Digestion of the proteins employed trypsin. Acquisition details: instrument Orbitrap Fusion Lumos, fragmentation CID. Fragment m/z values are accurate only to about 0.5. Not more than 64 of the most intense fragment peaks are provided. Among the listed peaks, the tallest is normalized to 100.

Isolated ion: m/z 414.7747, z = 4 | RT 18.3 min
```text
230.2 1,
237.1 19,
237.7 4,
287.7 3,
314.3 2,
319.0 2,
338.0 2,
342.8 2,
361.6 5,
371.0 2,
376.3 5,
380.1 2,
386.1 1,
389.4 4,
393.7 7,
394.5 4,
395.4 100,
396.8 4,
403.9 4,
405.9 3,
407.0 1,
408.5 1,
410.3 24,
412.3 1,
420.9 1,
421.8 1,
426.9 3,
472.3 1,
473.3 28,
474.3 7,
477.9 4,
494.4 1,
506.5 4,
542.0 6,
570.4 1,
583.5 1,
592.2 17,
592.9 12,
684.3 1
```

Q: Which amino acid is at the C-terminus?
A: That is lysine (K).

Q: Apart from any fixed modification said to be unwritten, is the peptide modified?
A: Yep: a TMT 6/10/11-plex tag on K2, a TMT 6/10/11-plex tag on K3 and a TMT 6/10/11-plex tag on K10.

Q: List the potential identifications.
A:
* AK(+229.16)K(+229.16)PAGATPK(+229.16) - firm, 99%

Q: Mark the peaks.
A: 237.1 -> y2^2; 287.7 -> y3^2; 376.3 -> y1; 395.4 -> b8^3; 473.3 -> y2; 474.3 -> y2 M+1; 477.9 -> b5^2; 506.5 -> b6^2; 542.0 -> b7^2; 592.2 -> b8^2

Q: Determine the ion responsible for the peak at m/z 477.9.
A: The identity of the m/z 477.9 peak is b5^2: the first 5 residues (AKKPA), charge 2+.

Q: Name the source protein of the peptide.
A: Histone H1.5 (H1-5, P16401), residues 131 to 140.

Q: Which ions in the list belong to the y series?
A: y1, y2 and y3.

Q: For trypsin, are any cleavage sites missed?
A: 1 altogether: after K2.